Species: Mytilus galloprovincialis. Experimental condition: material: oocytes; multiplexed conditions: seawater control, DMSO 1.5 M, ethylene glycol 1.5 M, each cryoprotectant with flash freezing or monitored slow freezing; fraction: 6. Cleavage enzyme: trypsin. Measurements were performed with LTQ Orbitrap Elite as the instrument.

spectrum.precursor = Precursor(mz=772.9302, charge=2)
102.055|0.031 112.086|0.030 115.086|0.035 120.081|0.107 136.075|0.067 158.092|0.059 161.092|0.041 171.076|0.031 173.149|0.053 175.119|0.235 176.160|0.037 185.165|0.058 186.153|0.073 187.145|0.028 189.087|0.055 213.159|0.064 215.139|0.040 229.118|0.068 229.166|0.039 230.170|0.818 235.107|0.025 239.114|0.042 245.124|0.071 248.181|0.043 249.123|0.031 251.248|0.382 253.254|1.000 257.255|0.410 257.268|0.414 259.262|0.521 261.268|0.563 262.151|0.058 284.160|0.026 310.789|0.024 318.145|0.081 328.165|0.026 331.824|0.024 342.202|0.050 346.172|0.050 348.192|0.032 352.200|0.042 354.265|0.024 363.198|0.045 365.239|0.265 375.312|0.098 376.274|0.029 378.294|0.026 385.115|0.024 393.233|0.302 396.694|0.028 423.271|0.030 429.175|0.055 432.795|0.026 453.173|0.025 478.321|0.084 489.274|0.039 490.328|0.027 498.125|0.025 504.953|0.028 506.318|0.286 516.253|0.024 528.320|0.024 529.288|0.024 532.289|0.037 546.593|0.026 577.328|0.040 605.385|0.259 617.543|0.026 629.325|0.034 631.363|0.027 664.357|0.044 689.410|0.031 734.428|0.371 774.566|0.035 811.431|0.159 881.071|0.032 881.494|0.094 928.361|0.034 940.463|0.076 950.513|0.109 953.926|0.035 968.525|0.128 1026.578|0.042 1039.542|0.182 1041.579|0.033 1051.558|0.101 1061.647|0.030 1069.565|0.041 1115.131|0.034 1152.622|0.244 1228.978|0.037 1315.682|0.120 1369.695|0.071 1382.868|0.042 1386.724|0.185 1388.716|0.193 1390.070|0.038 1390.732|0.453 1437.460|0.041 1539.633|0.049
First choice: [TMT6plex]-YLVEFSTITSR
Probability correct: 0.99
Elemental formula: C68[13C]4H114N15[15N]O21; Monoisotopic mass: 1543.8449 Da; Precursor mass error: +0.6 ppm; Bond coverage: 10 of 10; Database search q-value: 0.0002; Protein: Poly [ADP-ribose] polymerase (MGAL_10B032600, A0A8B6CYA7); Protein positions: 1977-1987; Organism: Mytilus galloprovincialis; Precursor neutral mass: 1543.846 Da
Matched peaks:
ion	m/z
Imm-E	102.055
Imm-R-NH3	112.086
Imm-F	120.081
Imm-Y	136.075
y1-NH3	158.092
y1	175.119
whole tag	230.170
y2-NH3	245.124
y2	262.151
internal LVE	342.202
y3-NH3	346.172
y3	363.198
a1	365.239
b1	393.233
a2	478.321
b2	506.318
y5	577.328
b3	605.385
y6	664.357
b4	734.428
y7	811.431
b5	881.494
y8	940.463
b6-H2O	950.513
b6	968.525
y9	1039.542
a7	1041.579
b7-H2O	1051.558
b7	1069.565
y10	1152.622